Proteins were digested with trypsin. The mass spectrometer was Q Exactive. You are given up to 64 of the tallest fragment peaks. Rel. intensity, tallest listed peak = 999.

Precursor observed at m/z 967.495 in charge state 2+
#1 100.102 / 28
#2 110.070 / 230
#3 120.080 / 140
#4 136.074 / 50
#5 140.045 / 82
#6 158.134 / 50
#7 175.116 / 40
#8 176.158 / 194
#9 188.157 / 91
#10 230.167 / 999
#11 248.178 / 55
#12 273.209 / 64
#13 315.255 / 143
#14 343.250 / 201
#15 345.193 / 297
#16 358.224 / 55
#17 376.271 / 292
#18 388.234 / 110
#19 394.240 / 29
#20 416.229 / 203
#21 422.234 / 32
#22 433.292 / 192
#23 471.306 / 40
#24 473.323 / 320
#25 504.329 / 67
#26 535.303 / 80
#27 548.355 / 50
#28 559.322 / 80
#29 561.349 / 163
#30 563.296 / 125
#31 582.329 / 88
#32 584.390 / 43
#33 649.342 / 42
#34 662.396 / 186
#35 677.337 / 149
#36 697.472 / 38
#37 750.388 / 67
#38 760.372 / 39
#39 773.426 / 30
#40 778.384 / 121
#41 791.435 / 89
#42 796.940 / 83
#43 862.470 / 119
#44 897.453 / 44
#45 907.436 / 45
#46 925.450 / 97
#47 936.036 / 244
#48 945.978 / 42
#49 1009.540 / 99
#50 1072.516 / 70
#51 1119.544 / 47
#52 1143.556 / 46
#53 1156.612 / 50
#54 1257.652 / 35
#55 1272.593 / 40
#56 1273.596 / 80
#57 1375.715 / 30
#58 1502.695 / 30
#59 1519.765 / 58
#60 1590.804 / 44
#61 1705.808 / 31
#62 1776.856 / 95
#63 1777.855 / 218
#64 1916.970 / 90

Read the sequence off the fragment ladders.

The precursor sits at m/z 967.495 with charge 2+, so the neutral mass is 1932.975 Da.

y series, read from the C-terminus, starting from water plus a proton (19.018):
y1 376.271: +357.253 = K(+229.16)
y2 433.292: +57.021 = G
y3 504.329: +71.037 = A
y4 561.349: +57.020 = G
y5 662.396: +101.047 = T
y6 791.435: +129.039 = E
y7 862.470: +71.035 = A
y8 1009.540: +147.070 = F
y9 1156.612: +147.072 = F
y10 1257.652: +101.040 = T
MH+ - last y ion: 676.33 = a gap, left open

b ions read from the N-terminal end; the starting point is a proton (1.007):
b1 345.193: +344.186 = D with the terminal +229.16
b2 416.229: +71.036 = A
b3 563.296: +147.067 = F
b4 677.337: +114.041 = N
b5 778.384: +101.047 = T
b6 925.450: +147.066 = F
b7 1072.516: +147.066 = F
b8 1143.556: +71.040 = A
b9 1272.593: +129.037 = E

The peptide that matches is [TMT6plex]-DAFNTFFAETGAGK[TMT6plex], with a calculated mass of 1932.999 Da.

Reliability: 99%
Matched peaks: y1 376.271, y2 433.292, y3 504.329, y4 561.349, y5 662.396, y6 791.435, y7 862.470, y8 1009.540, y9 1156.612, y10 1257.652, b1 345.193, b2 416.229, b3 563.296, b4 677.337, b5 778.384, b6 925.450, b7 1072.516, b8 1143.556, b9 1272.593, y6-H2O 773.426, b5-H2O 760.372, b6-H2O 907.436, a2 388.234, a3 535.303, a4 649.342, a5 750.388, a6 897.453, Imm-F 120.080, intact tag 230.167